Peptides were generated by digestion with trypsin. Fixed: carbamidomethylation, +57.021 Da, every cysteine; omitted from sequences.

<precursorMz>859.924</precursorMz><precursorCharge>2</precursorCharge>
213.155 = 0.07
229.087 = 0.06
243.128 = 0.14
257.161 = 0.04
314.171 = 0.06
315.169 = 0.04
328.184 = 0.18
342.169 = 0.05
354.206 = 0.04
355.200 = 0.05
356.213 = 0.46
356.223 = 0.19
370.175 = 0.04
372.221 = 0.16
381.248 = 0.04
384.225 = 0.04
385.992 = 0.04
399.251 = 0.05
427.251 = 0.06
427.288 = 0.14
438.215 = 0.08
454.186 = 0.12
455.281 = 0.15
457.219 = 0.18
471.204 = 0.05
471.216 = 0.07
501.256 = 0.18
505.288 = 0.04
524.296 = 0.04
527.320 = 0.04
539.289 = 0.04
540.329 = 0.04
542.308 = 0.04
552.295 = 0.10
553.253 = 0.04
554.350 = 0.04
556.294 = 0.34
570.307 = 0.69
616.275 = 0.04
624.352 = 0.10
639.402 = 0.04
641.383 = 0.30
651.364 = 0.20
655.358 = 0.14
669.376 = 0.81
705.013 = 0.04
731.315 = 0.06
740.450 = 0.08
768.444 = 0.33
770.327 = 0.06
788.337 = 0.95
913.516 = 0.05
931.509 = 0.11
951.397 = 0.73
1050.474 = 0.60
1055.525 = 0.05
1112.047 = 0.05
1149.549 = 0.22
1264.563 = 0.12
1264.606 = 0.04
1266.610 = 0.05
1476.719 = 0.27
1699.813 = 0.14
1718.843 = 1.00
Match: LELVE[Methyl]AVYGDDEPQK
Estimated confidence: low
Alternatives: LELVE[Methyl]VAYGDDEPQK [very low]
Neutral mass: 1717.833 Da
Ion assignments (top candidate): 372.221 [y3], 501.256 [y4], 731.315 [y6], 788.337 [y7], 951.397 [y8], 1050.474 [y9], 1264.563 [y11], 1476.719 [y13], 243.128 [b2], 356.213 [b3], 455.281 [b4], 669.376 [b6], 768.444 [b7], 931.509 [b8], 257.161 [y2-H2O], 355.200 [y3-NH3], 770.327 [y7-H2O], 651.364 [b6-H2O], 427.288 [a4], 641.383 [a6], 740.450 [a7], 1718.843 [parent], 314.171 [int(VE[Methyl]A)], 427.251 [int(LVE[Methyl]A)]